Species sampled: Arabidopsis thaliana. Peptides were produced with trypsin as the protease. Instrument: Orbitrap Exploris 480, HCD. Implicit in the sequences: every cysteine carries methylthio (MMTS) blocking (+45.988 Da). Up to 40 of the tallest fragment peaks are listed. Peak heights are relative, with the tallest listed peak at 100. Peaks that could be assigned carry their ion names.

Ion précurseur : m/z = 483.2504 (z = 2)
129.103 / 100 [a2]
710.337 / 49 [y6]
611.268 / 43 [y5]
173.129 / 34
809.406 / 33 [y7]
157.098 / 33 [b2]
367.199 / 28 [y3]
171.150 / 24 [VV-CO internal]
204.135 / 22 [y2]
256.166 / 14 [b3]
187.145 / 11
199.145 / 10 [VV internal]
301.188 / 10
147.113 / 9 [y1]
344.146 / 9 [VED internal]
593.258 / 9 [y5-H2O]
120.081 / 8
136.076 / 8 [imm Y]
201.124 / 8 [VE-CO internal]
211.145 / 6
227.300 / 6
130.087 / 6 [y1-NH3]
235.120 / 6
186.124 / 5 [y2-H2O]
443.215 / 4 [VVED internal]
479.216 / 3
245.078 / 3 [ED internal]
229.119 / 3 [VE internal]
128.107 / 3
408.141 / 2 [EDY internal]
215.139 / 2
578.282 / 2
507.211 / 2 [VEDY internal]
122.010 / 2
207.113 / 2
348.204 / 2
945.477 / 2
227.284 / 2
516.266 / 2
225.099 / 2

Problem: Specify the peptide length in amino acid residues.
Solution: 9 amino acid residues.

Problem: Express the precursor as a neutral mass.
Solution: 964.486 Da, obtained as 2 × (m/z − 1.00728).

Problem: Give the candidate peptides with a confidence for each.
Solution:
1) GVVVEDYGK (prob. 99%)

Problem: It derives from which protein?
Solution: (thale cress) hypothetical protein (AXX17_At3g04570, A0A384LLQ1), residues 445 to 453; number of other genes with the same peptide: 2.

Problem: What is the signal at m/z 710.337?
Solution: m/z 710.337 represents y6, namely the last 6 residues (VEDYGK), charge 1+.